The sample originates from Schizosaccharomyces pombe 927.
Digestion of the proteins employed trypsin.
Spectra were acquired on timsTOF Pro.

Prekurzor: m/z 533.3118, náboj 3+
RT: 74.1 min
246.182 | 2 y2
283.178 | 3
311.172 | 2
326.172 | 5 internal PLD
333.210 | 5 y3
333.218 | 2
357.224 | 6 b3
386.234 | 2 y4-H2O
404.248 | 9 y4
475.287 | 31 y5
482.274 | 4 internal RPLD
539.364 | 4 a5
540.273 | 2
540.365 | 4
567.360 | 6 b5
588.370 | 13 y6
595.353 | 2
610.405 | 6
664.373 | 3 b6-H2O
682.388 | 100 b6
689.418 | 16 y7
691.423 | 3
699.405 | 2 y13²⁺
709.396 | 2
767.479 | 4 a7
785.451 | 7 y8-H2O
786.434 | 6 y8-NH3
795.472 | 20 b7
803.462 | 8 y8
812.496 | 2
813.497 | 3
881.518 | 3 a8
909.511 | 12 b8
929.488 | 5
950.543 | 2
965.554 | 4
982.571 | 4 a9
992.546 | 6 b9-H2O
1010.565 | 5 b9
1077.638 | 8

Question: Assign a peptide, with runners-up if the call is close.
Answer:
* SIRPLDINTIAASVK (prob. 99%)

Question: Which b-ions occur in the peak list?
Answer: b3, b5, b6, b7, b8 and b9.